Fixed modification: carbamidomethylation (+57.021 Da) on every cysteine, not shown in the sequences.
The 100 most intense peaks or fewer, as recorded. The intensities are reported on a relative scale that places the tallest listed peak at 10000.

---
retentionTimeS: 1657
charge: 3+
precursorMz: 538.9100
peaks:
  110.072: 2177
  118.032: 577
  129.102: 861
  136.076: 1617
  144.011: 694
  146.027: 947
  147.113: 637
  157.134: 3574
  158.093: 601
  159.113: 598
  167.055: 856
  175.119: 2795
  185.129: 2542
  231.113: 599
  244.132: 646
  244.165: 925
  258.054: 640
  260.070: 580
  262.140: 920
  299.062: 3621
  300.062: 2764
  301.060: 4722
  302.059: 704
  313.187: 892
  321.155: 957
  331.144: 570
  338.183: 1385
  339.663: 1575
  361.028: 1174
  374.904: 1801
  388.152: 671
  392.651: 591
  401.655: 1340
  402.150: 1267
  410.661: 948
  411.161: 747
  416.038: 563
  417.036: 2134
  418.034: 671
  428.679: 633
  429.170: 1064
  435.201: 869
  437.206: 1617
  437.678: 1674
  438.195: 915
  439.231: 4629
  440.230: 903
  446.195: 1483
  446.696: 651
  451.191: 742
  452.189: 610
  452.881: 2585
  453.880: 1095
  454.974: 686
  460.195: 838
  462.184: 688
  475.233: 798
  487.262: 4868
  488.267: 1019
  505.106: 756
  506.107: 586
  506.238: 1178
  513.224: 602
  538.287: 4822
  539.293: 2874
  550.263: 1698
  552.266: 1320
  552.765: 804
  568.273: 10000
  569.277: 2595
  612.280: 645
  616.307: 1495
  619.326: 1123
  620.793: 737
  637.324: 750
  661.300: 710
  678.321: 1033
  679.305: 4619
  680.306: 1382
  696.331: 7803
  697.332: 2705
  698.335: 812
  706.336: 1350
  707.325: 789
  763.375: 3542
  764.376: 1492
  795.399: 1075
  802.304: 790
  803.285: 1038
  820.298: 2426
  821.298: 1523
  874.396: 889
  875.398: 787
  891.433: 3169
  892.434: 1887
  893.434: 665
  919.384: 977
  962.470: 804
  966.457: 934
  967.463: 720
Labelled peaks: {"175.119": "y1 +R", "338.183": "y2 +Y", "439.231": "y3 +T", "568.273": "y4 +E", "696.331": "y5 +Q", "795.399": "y6 +V", "966.457": "y8 +GN", "552.266": "y9++ +H", "620.793": "y10++ +H", "410.661": "b7++", "919.384": "b8 +V", "460.195": "b8++", "158.093": "y1-NH3", "321.155": "y2-NH3", "550.263": "y4-H2O", "678.321": "y5-H2O", "679.305": "y5-NH3", "339.663": "y5-H2O++", "891.433": "y7-H2O", "612.280": "y10-NH3++", "258.054": "b2-H2O", "802.304": "b7-H2O", "803.285": "b7-NH3", "401.655": "b7-H2O++", "402.150": "b7-NH3++", "451.191": "b8-H2O++", "110.072": "imm(H)", "136.076": "imm(Y)", "411.161": "b7++ M+1", "440.230": "y3 M+1", "552.765": "y9++ M+1", "569.277": "y4 M+1", "680.306": "y5-NH3 M+1", "697.332": "y5 M+1", "698.335": "y5 M+2", "892.434": "y7-H2O M+1", "893.434": "y7-H2O M+2", "967.463": "y8 M+1"}
Interpretation: CN(+0.98)VHHGNVQETYR
Confidence: high
Elemental formula: C66H99N23O23S; Theoretical neutral mass: 1613.7005 Da; Backbone bonds with an ion: 9 of 12; Protein: G protein-activated inward rectifier potassium channel 4 (KCNJ5, P48544); Residues: 60-72; Neutral mass: 1613.708 Da; Order not shown by the fragments: C1-V3, G6-N7

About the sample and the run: The sample was taken from Homo sapiens. Cleavage enzyme: trypsin. The technique used to fragment the peptides was HCD.